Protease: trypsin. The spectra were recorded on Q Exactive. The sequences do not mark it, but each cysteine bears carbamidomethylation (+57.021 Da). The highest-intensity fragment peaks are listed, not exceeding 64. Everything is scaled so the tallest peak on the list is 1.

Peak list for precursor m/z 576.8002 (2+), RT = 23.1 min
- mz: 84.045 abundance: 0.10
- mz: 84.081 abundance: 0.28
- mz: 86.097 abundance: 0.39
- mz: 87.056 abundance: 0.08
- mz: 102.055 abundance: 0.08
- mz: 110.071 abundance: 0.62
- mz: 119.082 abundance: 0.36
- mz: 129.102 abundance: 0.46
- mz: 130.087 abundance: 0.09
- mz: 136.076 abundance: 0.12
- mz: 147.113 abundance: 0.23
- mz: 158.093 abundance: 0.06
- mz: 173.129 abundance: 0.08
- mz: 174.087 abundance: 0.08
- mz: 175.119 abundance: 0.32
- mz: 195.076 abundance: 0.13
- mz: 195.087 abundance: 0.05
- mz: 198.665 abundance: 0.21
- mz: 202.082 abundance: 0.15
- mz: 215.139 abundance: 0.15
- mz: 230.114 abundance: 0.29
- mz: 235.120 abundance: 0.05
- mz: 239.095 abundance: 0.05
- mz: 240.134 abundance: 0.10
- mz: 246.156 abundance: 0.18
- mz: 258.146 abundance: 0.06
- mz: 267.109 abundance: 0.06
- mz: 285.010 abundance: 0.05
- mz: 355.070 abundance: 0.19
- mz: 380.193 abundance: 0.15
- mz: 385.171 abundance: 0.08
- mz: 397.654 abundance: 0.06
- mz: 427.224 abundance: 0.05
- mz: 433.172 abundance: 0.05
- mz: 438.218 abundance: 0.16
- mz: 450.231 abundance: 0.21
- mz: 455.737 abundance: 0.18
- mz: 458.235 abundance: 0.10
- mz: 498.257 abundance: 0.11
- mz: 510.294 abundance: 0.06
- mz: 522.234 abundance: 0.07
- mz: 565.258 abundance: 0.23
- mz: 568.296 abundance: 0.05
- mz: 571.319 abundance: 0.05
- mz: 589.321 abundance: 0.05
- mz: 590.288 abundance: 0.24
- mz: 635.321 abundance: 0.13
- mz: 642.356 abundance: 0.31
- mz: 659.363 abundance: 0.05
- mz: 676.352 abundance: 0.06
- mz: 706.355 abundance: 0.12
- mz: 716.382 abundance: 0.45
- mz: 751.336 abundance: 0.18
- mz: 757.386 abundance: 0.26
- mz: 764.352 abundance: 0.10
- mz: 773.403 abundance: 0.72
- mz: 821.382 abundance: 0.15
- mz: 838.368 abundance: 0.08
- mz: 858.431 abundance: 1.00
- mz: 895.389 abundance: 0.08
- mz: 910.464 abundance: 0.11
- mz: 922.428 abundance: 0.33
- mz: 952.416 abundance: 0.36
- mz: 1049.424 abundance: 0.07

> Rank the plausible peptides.
- IEHPSAEIEK, confident

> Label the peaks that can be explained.
147.11	y1
589.32	y5
676.35	y6
773.40	y7
910.46	y8
455.74	y8^2
380.19	b3
635.32	b6
764.35	b7
129.10	y1-H2O
130.09	y1-NH3
258.15	y2-H2O
215.14	a2
385.17	internal PSAE
498.26	internal PSAEI
84.05	imm E-H2O
84.08	imm K-NH3
86.10	imm L/I
102.06	imm E
110.07	imm H
Likely also present: NSGGSWDSSTR (2+, m/z 577.25): y1 175.12, b2 202.08, y4 450.23, y5 565.26, y6 751.34, y7 838.37, y8 895.39, y9 952.42